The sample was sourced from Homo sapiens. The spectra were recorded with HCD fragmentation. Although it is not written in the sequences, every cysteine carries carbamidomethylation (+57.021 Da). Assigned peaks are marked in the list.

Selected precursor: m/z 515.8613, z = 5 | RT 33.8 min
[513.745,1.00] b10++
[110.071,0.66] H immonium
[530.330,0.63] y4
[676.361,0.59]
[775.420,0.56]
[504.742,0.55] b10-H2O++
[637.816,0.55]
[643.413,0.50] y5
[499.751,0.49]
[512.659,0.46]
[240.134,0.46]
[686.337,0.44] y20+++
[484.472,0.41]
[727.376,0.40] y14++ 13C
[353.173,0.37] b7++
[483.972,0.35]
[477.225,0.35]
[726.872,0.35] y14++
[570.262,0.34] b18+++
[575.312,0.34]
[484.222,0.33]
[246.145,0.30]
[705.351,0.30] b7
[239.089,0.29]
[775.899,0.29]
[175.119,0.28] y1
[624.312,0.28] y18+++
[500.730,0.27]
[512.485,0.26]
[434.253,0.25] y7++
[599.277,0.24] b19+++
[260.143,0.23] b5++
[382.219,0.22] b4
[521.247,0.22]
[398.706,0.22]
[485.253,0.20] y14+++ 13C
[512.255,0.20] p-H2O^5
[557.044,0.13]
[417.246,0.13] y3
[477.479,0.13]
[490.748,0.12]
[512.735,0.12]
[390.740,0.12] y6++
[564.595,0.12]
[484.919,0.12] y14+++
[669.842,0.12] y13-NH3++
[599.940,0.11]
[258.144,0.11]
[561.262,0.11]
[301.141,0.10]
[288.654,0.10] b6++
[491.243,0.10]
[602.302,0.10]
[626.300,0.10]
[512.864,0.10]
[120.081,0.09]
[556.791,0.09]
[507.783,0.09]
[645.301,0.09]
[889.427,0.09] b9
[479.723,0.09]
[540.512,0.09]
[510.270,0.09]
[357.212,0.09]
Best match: RAPGHGEPSHPPGGSGTESHILLER
Confidence: confident, 99%
Close rivals: none
Modifications: none; Formula: C109H171N37O36; Calculated monoisotopic mass: 2574.2687 Da; Mass error: +0.5 ppm; Backbone bonds with an ion: 13 of 24; Protein: Protein cordon-bleu (COBL, O75128); Observed mass: 2574.270 Da; Order not shown by the fragments: R1-G4, P8-S9, P12-E18, L23-E24